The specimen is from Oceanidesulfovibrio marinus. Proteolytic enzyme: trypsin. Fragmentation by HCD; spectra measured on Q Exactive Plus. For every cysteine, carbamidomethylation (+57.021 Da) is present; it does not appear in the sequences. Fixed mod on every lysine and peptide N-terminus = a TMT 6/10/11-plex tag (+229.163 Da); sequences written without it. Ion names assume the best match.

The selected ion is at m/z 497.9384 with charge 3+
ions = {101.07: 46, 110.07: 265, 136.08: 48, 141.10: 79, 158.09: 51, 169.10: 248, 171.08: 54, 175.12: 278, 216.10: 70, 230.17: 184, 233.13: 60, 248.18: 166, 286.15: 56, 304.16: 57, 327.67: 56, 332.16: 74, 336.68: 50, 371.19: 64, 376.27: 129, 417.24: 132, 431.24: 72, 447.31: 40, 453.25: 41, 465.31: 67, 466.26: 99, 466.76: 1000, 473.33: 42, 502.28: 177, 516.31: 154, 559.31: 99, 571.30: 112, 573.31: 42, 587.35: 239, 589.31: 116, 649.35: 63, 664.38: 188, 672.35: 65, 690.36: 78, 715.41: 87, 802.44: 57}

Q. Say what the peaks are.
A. immonium Q 101.07 | y1-NH3+ 158.09 | y1+ 175.12 | internal-GSA 216.10 | whole tag 230.17 | y2+ 304.16 | y3+ 417.24 | b3+ 431.24 | b4+ 502.28 | y4+ 516.31 | b5-H2O+ 571.30 | y5+ 587.35 | b5+ 589.31 | b6-H2O+ 672.35 | b6+ 690.36 | y6+ 715.41 | y7+ 802.44

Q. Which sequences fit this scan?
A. GGSASTSQAVLER
Confidence in the match: high, 99%